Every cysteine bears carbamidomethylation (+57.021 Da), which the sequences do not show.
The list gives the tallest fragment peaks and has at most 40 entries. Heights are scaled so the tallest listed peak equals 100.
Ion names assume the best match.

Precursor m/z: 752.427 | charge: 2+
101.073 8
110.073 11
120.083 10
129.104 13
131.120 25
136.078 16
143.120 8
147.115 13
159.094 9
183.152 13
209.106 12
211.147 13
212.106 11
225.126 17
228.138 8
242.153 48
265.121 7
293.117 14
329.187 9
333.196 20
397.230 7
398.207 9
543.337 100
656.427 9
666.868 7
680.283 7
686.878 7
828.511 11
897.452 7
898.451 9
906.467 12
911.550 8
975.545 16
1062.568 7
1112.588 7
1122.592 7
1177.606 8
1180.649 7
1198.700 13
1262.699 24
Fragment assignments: imm(Q) (101.073); y1-H2O (129.104); y1 (147.115); imm(W) (159.094); IP-CO internal (183.152); IP internal (211.147); b2-NH3 (225.126); b2 (242.153); b3 (329.187); y2 (333.196); PLW internal (397.230); b4-H2O (398.207); y4 (543.337); y5 (656.427); y12-H2O^2 (686.878); y7 (828.511); y8-CH4SO (911.550); y8 (975.545); y11-CH4SO (1198.700); y11 (1262.699)
Possible identities:
- IQSSIM[Oxidation]TAIPLWK, very high, 99%
PTMs: oxidation on M6; Calculated monoisotopic mass: 1502.8167 Da; Intensity explained: 65%; Backbone bonds with an ion: 8 of 12; Neutral mass: 1502.839 Da; Order taken from the database: I1-Q2, S4-I5, T7-A8, P10-L11

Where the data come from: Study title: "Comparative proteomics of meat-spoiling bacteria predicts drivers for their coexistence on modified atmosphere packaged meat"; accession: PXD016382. Sample details: material: bacterial cells; medium: meat simulation medium; time: exponential growth phase. Protease used: trypsin. The measurements used Q Exactive HF-X as the mass spectrometer and HCD for fragmentation.